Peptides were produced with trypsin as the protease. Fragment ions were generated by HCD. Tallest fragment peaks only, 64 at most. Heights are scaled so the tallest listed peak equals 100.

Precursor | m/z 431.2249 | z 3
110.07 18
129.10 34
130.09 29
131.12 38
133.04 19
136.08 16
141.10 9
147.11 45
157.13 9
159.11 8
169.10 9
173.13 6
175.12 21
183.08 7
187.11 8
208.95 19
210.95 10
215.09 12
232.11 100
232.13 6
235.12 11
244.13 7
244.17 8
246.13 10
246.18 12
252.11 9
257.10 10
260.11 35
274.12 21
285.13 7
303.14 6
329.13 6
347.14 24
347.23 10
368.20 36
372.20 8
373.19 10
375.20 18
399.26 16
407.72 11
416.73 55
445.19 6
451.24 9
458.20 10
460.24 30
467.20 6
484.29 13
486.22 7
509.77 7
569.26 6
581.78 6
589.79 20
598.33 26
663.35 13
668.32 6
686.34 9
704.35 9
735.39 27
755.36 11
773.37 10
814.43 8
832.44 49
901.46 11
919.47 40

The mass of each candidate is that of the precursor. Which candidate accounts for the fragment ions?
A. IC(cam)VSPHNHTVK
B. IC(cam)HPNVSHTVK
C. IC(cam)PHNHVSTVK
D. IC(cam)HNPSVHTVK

Select A (IC(cam)VSPHNHTVK). Ion types: b and y; matched: 14 for A, 7 for B, 6 for C and 7 for D.

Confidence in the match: 0.99
Peak assignments: 110.07 Imm-H, 129.10 y1-H2O+, 130.09 y1-NH3+, 133.04 Imm-C(cam), 147.11 y1+, 159.11 internal VS-CO, 169.10 internal VS-H2O, 187.11 internal VS, 232.11 internal C(cam)V-CO, 235.12 internal PH, 246.13 a2+, 246.18 y2+, 252.11 internal HN, 260.11 internal C(cam)V, 274.12 b2+, 329.13 internal C(cam)VS-H2O, 347.14 internal C(cam)VS, 347.23 y3+, 368.20 y6++, 407.72 y7-H2O++, 416.73 y7++, 451.24 y8-H2O++, 460.24 y8++, 484.29 y4+, 486.22 internal PHNH, 509.77 y9++, 589.79 y10++, 598.33 y5+, 686.34 internal PHNHTV, 735.39 y6+, 814.43 y7-H2O+, 832.44 y7+, 901.46 y8-H2O+, 919.47 y8+